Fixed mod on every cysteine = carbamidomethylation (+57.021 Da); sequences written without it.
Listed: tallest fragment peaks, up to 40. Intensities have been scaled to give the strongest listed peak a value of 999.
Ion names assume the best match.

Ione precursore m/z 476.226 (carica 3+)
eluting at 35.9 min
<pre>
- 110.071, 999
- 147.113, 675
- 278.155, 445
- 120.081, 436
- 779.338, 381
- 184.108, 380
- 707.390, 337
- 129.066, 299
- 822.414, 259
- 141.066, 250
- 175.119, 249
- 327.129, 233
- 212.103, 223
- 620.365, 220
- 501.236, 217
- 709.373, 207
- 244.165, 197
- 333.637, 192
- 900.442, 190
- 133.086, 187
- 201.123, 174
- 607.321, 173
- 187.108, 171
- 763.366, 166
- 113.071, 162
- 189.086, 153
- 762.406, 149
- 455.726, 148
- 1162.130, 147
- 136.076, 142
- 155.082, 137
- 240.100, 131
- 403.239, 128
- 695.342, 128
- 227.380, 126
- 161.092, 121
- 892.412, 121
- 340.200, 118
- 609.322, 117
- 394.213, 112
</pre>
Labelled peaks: 110.071 imm H | 141.066 b_2-H2O | 147.113 y_1 | 201.123 internal VT | 212.103 b_3-H2O | 278.155 y_2 | 327.129 b_4 | 501.236 y_8(2+) | 763.366 y_6 | 779.338 b_8 | 892.412 b_9 | 900.442 y_7
Possible sequences:
1. GTAD(-h2o)VTHDLQEMK, probability 0.45
2. GT(-h2o)ADVTHDLQEMK, probability 0.40
Positional isomers that this scan does not fully resolve.
Measured neutral mass: 1425.656 Da

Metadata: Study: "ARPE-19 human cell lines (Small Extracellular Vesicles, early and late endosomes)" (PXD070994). Material from Homo sapiens was analysed. Sample details: strain: ARPE-19; material: late endosomes; genotype: wild type. The digestion used trypsin. Instrument: Q Exactive HF.